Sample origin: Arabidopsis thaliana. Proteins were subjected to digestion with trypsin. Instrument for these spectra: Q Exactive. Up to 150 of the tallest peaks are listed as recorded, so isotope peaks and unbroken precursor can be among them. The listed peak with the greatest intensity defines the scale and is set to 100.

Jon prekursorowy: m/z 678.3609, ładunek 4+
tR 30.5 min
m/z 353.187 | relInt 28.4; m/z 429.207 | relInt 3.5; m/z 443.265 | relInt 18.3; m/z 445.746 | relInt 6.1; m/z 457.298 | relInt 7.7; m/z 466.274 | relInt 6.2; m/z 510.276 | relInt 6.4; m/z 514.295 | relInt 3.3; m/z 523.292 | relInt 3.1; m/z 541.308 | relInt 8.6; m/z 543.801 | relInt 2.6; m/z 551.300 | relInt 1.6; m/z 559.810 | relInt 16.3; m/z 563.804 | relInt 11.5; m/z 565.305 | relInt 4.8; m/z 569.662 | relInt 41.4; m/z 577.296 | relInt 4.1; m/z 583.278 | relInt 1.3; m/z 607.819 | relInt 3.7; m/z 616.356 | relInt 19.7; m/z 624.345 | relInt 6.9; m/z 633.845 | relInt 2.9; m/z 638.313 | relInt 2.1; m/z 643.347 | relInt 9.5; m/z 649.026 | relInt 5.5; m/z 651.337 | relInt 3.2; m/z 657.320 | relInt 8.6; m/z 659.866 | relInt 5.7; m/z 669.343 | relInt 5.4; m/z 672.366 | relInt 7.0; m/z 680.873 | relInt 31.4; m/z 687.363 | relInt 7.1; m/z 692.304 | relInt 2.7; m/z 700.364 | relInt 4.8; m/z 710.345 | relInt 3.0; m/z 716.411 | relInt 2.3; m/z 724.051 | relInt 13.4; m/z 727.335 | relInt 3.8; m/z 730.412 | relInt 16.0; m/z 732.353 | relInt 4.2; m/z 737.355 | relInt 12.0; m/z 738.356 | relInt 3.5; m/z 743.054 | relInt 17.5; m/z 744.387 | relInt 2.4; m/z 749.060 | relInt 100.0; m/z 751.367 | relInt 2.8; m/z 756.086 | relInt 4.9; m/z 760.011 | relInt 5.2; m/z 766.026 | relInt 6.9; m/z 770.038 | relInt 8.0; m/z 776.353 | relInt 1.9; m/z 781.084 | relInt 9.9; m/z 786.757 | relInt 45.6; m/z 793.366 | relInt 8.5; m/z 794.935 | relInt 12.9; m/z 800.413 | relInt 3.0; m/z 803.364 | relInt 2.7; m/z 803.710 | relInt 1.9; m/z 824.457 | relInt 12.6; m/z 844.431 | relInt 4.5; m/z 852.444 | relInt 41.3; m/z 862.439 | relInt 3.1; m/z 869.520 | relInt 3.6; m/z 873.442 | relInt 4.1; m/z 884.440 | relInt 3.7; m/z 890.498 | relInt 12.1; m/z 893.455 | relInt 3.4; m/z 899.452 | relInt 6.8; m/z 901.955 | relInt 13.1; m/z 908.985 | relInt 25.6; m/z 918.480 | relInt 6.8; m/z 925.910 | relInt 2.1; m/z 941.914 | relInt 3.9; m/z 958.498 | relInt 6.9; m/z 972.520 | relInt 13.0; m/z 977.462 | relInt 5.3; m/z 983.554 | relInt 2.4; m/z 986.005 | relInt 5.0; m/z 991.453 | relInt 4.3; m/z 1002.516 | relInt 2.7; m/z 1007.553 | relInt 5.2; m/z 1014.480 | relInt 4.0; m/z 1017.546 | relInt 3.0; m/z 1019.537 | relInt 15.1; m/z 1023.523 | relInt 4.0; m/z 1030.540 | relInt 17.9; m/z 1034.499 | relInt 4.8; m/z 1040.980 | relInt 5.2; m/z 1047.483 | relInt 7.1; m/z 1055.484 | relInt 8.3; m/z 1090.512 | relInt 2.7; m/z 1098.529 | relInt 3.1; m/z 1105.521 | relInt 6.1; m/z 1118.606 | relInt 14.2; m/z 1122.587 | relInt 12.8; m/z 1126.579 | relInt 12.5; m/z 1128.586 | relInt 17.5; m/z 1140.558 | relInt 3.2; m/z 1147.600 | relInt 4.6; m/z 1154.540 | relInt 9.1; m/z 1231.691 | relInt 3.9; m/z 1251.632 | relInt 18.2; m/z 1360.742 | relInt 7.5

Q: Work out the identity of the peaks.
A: 443.265 -> y(4), 890.498 -> y(8), 445.746 -> y(8)^2, 1019.537 -> y(9), 510.276 -> y(9)^2, 1118.606 -> y(10), 559.810 -> y(10)^2, 1231.691 -> y(11), 616.356 -> y(11)^2, 1360.742 -> y(12), 680.873 -> y(12)^2, 730.412 -> y(13)^2, 794.935 -> y(14)^2, 852.444 -> y(15)^2, 908.985 -> y(16)^2, 649.026 -> y(17)^3, 1030.540 -> y(18)^2, 687.363 -> y(18)^3, 749.060 -> y(20)^3, 786.757 -> y(21)^3, 824.457 -> y(22)^3, 353.187 -> b(3), 466.274 -> b(4), 523.292 -> b(5), 651.337 -> b(6), 1007.553 -> b(9), 1122.587 -> b(10), 1251.632 -> b(11), 1017.546 -> b(18)^2, 1002.516 -> y(9)-NH3, 551.300 -> y(10)-NH3^2, 672.366 -> y(12)-NH3^2, 901.955 -> b(16)-H2O^2

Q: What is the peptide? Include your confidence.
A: [Gln->pyro-Glu]-QQLLGQDKIDEVELVEGRPHPAQK
ID confidence: confident

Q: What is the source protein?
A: 16S rRNA processing protein RimM family (C24_LOCUS24707, A0A5S9YCN4), residues 119 to 142 (other genes whose proteins hold it: 3).

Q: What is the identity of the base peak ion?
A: The ion y(20)^3 gives the peak at m/z 749.060; it corresponds to the last 20 residues (GQDKIDEVELVEGRPHPAQK), charge 3+.